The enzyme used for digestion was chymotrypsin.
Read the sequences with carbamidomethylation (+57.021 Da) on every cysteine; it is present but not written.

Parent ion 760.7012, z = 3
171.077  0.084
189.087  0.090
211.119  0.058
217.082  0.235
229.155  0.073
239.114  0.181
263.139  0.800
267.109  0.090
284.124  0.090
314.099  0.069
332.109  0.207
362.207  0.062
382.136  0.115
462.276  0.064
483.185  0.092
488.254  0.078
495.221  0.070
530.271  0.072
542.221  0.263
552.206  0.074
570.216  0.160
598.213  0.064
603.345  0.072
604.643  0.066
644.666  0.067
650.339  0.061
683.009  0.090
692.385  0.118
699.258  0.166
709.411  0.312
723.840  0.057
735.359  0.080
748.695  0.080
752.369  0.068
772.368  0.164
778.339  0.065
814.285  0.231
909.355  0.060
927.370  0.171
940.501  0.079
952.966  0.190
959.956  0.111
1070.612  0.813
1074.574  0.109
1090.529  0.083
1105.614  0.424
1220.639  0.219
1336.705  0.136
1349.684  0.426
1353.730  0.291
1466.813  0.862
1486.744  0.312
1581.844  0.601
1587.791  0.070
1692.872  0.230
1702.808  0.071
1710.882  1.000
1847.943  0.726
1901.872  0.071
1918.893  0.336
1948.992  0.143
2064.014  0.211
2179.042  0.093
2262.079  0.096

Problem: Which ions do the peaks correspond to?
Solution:
263.139 → y2 +PF
362.207 → y3 +V
1070.612 → y9
1353.730 → y12 +PAD
1466.813 → y13 +L
1581.844 → y14 +D
1710.882 → y15 +E
1847.943 → y16 +H
1948.992 → y17 +T
650.339 → y17³⁺
2064.014 → y18 +D
2179.042 → y19 +D
217.082 → b2 +TD
332.109 → b3 +D
570.216 → b5 +TH
699.258 → b6 +E
814.285 → b7 +D
927.370 → b8 +L
1918.893 → b17
959.956 → b17²⁺
940.501 → y8-NH3
1336.705 → y12-NH3
1692.872 → y15-H2O
314.099 → b3-H2O
552.206 → b5-H2O
909.355 → b8-H2O
1901.872 → b17-NH3
189.087 → a2
542.221 → a5
211.119 → int(TH-CO)
239.114 → int(TH)
267.109 → int(HE)
284.124 → int(PAD)
382.136 → int(HED)
483.185 → int(DTHE)
495.221 → int(HEDL)

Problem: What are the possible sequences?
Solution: {"TDDTHEDLPADIARRPDVPF": 0.99}